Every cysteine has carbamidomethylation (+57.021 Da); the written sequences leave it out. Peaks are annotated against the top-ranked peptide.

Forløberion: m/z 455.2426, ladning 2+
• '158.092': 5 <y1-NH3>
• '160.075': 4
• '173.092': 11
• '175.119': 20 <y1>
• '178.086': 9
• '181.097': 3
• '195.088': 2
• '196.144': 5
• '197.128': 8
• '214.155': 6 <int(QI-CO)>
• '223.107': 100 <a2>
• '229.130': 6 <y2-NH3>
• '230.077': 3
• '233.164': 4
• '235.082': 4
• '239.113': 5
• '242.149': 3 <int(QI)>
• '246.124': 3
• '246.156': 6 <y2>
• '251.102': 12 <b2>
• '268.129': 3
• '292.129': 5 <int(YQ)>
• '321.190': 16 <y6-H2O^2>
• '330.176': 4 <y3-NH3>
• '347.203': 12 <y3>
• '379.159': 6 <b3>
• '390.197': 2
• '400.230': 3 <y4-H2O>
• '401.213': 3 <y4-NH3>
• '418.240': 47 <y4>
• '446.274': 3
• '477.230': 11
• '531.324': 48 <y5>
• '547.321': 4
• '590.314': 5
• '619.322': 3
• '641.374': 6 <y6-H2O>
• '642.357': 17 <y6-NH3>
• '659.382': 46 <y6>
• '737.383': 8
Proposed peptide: SYQIATAR
Match confidence: firm, 99%
Modified residues: none | Formula: C39H64N12O13 | Matched intensity: 79% | Bond coverage: 6 of 7 | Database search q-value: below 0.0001 | Protein match: Poly(3-hydroxyalkanoate) polymerase family protein (SPO0112, Q5LWS0) | Location: 548-555 | Species: Ruegeria pomeroyi | Neutral mass: 908.471 Da | Residues whose order the peaks leave open: S1-Y2
Another precursor seems to contribute: TAFISNEK [z=2] - 173.09 is b2 | 390.20 is y3 | 477.23 is y4 | 590.31 is y5 | 737.38 is y6

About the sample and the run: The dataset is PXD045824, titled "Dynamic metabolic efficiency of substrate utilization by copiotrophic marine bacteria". Species in the dataset: Alteromonas macleodii and Ruegeria pomeroyi DSS-3. Conditions of this sample: strain: DSS-3; material: cells; medium: acetate. Proteins were cut into peptides with trypsin. The mass spectrometer used for acquisition was Orbitrap Fusion.